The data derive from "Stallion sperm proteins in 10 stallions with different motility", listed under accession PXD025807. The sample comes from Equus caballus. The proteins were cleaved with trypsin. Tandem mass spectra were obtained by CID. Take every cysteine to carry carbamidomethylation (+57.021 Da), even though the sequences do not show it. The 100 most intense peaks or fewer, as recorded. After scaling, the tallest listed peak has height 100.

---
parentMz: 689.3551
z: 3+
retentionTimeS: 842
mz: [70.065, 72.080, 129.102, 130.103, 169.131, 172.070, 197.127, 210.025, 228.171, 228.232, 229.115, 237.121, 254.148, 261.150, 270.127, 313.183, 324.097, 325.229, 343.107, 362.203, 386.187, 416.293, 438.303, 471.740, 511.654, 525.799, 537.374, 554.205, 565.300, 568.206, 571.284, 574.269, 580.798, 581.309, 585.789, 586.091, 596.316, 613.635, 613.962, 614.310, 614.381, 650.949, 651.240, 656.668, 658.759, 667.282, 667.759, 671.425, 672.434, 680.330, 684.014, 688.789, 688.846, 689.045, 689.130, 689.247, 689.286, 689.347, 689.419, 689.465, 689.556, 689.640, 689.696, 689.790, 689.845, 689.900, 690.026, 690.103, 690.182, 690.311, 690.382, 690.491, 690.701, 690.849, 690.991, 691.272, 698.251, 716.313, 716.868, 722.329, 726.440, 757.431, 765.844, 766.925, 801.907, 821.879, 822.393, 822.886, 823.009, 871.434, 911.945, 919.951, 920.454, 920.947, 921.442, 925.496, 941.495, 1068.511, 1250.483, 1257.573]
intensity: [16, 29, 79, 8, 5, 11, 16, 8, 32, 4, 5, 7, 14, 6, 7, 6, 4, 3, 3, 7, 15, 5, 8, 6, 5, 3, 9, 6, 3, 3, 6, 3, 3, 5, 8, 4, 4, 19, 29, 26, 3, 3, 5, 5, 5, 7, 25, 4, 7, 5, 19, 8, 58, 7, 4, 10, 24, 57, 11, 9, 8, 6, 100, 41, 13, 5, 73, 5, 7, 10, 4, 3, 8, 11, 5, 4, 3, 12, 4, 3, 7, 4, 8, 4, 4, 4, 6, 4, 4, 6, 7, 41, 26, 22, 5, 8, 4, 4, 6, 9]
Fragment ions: y18++ = 919.951; b2 = 228.171; immonium V = 72.080; y18++ M+1 = 920.454; y18+++ = 613.635; immonium P = 70.065; y7++ = 386.187; b5 = 537.374; b9 = 925.496; y17++ = 871.434; y11++ = 571.284; b14++ = 716.868; y9 = 941.495; y16++ = 821.879; b3 = 325.229
Best hit: VKPVLSGEDAEAVHSDASVR
Estimated confidence: fairly confident, 90%
Modified residues: none; Calculated monoisotopic mass: 2065.0440 Da; Intensity explained: 18%; From protein: Calcium-binding tyrosine phosphorylation-regulated protein (CABYR, A0A3Q2H8I8); Position in protein: 436-455; Organism: Equus caballus; Precursor neutral mass: 2065.043 Da